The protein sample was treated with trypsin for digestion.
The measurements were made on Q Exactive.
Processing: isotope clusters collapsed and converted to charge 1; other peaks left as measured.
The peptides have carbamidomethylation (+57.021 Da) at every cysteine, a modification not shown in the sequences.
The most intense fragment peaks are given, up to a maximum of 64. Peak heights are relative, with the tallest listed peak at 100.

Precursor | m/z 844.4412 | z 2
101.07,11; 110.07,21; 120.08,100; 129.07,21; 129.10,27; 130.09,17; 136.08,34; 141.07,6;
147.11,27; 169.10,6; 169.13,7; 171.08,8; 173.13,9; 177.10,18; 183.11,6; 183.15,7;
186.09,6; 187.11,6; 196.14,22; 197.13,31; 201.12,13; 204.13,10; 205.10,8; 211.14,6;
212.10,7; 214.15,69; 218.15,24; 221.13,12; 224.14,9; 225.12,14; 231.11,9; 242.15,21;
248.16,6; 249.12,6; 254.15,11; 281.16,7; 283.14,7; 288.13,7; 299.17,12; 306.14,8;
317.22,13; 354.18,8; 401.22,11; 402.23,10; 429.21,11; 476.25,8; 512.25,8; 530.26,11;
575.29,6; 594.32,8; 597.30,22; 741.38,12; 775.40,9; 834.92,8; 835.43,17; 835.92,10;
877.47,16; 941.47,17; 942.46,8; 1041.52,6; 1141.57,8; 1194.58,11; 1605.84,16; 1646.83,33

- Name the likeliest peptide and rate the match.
  #1 QLGFTSISLM[Oxidation]NYVAK (99%)

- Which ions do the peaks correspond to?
  147.11 y1, 218.15 y2, 317.22 y3, 594.32 y5, 941.47 y8, 242.15 b2, 299.17 b3, 129.10 y1-H2O, 130.09 y1-NH3, 201.12 y2-NH3, 877.47 y8-CH4SO, 224.14 b2-H2O, 225.12 b2-NH3, 281.16 b3-H2O, 429.21 b4-NH3, 530.26 b5-NH3, 101.07 a1, 214.15 a2, 835.43 precursor-H2O 2+, 835.92 precursor-NH3 2+, 177.10 int(GF-CO), 205.10 int(GF), 221.13 int(FT-CO), 231.11 int(FT-H2O), 249.12 int(FT), 288.13 int(GFT-H2O), 306.14 int(GFT), 120.08 Imm-F, 136.08 Imm-Y